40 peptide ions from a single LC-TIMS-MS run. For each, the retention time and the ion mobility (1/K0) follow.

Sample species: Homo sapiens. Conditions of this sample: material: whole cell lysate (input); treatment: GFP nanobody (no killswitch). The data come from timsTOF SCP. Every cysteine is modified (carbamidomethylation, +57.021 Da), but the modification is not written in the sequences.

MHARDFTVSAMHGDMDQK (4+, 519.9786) RT 23.1 min; 1/K0 = 0.850
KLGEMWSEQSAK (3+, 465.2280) RT 22.5 min; 1/K0 = 0.738
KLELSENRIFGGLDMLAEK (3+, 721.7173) RT 47.4 min; 1/K0 = 0.900
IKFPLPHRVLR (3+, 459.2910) RT 28.9 min; 1/K0 = 0.775
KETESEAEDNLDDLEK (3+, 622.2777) RT 23.1 min; 1/K0 = 0.844
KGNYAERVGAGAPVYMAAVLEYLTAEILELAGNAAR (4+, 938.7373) RT 65.3 min; 1/K0 = 1.105
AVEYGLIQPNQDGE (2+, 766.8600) RT 34.8 min; 1/K0 = 1.024
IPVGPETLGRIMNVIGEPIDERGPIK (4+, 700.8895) RT 55.3 min; 1/K0 = 0.948
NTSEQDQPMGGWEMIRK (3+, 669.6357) RT 32.6 min; 1/K0 = 0.913
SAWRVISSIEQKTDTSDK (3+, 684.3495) RT 33.8 min; 1/K0 = 0.940
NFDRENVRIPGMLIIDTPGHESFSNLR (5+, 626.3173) RT 45.2 min; 1/K0 = 0.955
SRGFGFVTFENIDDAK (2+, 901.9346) RT 42.7 min; 1/K0 = 1.115
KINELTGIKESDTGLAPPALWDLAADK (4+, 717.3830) RT 48.7 min; 1/K0 = 0.991
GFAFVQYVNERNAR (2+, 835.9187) RT 36.7 min; 1/K0 = 1.132
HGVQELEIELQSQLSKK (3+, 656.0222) RT 40.3 min; 1/K0 = 0.937
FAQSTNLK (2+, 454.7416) RT 14.9 min; 1/K0 = 0.786
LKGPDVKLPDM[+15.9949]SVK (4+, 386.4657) RT 33.1 min; 1/K0 = 0.741
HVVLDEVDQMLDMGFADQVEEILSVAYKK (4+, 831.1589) RT 63.6 min; 1/K0 = 1.033
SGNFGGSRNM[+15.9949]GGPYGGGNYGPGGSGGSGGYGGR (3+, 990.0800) RT 20.6 min; 1/K0 = 0.979
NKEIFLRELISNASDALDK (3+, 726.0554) RT 48.8 min; 1/K0 = 0.970
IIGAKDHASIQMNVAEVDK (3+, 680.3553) RT 29.4 min; 1/K0 = 0.891
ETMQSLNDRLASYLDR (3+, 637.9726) RT 41.7 min; 1/K0 = 0.829
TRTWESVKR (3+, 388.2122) RT 12.4 min; 1/K0 = 0.721
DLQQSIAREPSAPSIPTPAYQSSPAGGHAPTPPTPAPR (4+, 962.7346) RT 37.3 min; 1/K0 = 0.950
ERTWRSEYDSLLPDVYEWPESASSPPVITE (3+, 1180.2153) RT 55.0 min; 1/K0 = 1.108
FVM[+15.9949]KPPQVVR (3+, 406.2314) RT 29.8 min; 1/K0 = 0.736
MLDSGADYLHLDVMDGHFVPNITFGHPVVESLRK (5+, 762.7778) RT 52.8 min; 1/K0 = 0.983
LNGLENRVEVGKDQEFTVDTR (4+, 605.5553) RT 32.0 min; 1/K0 = 0.888
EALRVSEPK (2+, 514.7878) RT 15.6 min; 1/K0 = 0.874
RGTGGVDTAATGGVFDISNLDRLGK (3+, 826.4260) RT 43.1 min; 1/K0 = 1.102
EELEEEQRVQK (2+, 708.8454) RT 13.2 min; 1/K0 = 0.973
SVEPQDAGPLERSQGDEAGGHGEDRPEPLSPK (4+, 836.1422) RT 23.8 min; 1/K0 = 1.031
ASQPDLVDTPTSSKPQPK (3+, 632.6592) RT 19.5 min; 1/K0 = 0.937
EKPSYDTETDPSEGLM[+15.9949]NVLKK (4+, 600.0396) RT 37.6 min; 1/K0 = 0.884
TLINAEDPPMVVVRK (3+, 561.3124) RT 35.7 min; 1/K0 = 0.833
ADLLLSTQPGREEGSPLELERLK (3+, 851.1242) RT 41.3 min; 1/K0 = 1.065
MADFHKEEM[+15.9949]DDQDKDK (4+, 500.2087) RT 14.0 min; 1/K0 = 0.770
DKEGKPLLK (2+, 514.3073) RT 12.0 min; 1/K0 = 0.859
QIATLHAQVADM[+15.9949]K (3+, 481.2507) RT 25.7 min; 1/K0 = 0.864
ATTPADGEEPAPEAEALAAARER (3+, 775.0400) RT 31.1 min; 1/K0 = 1.033